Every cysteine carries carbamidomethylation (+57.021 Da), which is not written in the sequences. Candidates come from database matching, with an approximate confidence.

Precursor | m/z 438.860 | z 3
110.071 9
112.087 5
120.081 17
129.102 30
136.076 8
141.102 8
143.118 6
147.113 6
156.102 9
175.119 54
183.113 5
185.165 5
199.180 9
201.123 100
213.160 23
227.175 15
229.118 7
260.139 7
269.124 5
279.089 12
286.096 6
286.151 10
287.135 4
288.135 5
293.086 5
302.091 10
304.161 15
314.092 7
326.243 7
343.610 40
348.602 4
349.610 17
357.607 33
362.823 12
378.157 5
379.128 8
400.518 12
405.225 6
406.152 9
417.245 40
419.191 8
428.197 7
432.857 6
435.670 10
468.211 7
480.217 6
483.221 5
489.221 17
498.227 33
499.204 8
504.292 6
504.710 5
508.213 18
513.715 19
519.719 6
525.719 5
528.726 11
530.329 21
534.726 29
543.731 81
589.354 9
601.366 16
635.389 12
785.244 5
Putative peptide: DIACSEALLER plus a calcium ion in place of two protons (+37.947 Da), site not determined
Confidence in the match: 90%
Not ruled out: none
Source protein: Retinal-specific phospholipid-transporting ATPase ABCA4 (ABCA4, F1MWM0); Neutral mass: 1313.558 Da
Assignments: y1 175.12, y2 304.16, y3 417.25, y4 530.33, y5 601.37, y7²⁺ 428.20, y8²⁺ 508.21, y9²⁺ 543.73, y9³⁺ 362.82, y10³⁺ 400.52, b2 229.12, b7 785.24, y2-H2O 286.15, y2-NH3 287.14, y7-H2O²⁺ 419.19, y8-H2O²⁺ 499.20, y9-H2O²⁺ 534.73, a2 201.12, prec-H2O³⁺ 432.86, internal LL-CO 199.18, internal LL 227.18, imm. R-NH3 112.09

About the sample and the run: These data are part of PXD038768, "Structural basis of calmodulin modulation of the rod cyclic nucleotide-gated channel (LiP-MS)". Biological source: Bos taurus. Proteins were subjected to digestion with trypsin. Instrument: Orbitrap Exploris 480, HCD.